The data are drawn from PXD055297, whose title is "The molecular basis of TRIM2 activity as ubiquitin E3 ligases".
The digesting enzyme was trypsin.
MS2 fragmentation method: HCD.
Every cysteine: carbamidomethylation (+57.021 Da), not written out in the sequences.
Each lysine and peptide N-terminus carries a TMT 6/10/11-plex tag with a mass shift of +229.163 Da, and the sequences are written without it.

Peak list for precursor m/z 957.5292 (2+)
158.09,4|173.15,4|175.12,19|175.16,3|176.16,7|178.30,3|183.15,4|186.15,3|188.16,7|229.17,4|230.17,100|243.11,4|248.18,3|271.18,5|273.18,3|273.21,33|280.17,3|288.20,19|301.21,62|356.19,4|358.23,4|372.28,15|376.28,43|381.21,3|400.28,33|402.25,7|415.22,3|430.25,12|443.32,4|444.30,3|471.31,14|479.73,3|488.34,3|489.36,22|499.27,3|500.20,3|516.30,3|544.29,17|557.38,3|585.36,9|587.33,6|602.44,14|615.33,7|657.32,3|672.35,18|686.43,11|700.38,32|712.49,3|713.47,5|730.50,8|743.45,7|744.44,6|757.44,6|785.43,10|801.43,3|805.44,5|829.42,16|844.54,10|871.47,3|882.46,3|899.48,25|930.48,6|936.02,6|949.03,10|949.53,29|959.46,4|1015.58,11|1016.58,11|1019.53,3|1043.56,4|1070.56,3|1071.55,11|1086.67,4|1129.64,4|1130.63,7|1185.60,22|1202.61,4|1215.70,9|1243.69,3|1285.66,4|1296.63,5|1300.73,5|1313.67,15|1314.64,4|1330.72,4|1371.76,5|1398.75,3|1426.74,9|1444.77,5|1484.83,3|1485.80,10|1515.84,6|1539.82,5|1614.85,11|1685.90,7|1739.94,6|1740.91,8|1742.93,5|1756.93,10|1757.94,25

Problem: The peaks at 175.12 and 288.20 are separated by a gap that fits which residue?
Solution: The spacing comes out at 113.08. That corresponds to leucine or isoleucine (L/I), residue mass 113.08.

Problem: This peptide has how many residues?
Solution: 16 amino acid residues.

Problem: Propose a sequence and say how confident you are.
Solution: AENAGLNPISTVTELR, probability 99%

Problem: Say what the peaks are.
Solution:
  158.09 y1-NH3
  175.12 y1
  230.17 cleaved tag
  243.11 int NAG
  271.18 y2-NH3
  273.21 a1
  288.20 y2
  301.21 b1
  356.19 int NAGL
  402.25 a2
  430.25 b2
  516.30 a3
  544.29 b3
  587.33 a4
  615.33 b4
  672.35 b5
  757.44 a6
  785.43 b6
  805.44 y7
  899.48 b7
  1015.58 y9
  1016.58 y9 M+1
  1739.94 b15